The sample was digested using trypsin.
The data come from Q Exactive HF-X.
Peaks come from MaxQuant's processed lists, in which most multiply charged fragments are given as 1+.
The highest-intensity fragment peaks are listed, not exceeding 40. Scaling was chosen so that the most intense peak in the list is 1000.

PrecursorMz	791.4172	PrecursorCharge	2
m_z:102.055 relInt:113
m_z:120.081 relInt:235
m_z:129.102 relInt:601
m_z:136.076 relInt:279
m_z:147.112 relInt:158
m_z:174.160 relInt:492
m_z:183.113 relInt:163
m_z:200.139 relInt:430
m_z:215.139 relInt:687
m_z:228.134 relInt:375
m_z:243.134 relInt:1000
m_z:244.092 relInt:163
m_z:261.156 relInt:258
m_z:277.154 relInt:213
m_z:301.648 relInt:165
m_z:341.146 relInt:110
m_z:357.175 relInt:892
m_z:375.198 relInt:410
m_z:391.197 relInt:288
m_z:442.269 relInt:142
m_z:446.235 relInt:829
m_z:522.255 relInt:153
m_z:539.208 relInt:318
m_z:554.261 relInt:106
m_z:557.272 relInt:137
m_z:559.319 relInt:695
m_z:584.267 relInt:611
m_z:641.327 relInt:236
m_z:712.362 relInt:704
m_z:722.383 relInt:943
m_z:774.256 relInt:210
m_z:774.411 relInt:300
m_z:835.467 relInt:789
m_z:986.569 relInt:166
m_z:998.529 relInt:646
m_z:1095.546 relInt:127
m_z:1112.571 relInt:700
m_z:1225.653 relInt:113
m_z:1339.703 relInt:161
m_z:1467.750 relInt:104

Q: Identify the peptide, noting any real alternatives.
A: LENLNYLYLANNK
Certainty: 99%

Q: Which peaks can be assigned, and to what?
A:
102.055 Imm-E
129.102 y1-H2O
136.076 Imm-Y
147.112 y1
200.139 internal-NL-CO
215.139 a2
228.134 internal-NL
243.134 b2
244.092 internal-EN
261.156 y2
277.154 internal-YL
357.175 b3
375.198 y3
391.197 internal-LNY
446.235 y4
554.261 internal-NYLY
559.319 y5
722.383 y6
835.467 y7
998.529 y8
1095.546 y9-NH3
1112.571 y9
1225.653 y10
1339.703 y11

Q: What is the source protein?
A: Podocan (podn.L, A0A1L8GML1), residues 152 to 164; it is shared, with other genes numbering 1.

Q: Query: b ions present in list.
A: b2 and b3.

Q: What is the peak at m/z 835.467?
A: mz=835.467; ion=y7; description=the last 7 residues (LYLANNK), charge 1+

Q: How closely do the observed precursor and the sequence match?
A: Calculated m/z: 791.4172; error: 0.0 ppm.